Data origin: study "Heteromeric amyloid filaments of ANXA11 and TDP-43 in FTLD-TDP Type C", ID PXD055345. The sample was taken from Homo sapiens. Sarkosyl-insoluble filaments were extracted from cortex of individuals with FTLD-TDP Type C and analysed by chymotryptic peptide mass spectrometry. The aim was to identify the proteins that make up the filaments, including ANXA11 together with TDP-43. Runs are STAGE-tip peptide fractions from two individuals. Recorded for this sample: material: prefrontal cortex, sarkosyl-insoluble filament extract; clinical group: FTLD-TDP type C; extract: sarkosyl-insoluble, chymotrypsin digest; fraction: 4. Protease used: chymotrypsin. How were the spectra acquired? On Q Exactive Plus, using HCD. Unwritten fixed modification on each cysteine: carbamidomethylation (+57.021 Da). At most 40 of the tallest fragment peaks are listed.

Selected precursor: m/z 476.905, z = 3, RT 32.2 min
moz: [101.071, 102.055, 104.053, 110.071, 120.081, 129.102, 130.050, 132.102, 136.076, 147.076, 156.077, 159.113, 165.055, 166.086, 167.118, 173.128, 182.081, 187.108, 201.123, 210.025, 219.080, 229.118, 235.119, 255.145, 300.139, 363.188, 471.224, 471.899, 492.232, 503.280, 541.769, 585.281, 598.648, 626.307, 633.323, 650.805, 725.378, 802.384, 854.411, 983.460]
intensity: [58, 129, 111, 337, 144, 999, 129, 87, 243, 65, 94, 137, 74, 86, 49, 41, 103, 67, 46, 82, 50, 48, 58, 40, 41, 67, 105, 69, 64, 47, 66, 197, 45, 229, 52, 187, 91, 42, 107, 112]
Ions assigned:
102.055	E immonium
104.053	M immonium
136.076	Y immonium
147.076	y2-17^2
182.081	y1
363.188	y5^2
471.224	precursor-17^3
492.232	y7^2
541.769	y8^2
585.281	y9^2
626.307	y4
650.805	y10^2
725.378	y5
854.411	y6
983.460	y7
Candidate sequences:
  KMSVEEVCRKY (99%)
Elemental formula: C60H101N17O19S2 | Theoretical neutral mass: 1427.6901 Da | Matched intensity: 39% | Cleavages seen: 8 of 10 | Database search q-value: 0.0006 | Organism: Homo sapiens | Precursor neutral mass: 1427.693 Da | Residues whose order the peaks leave open: C8-K10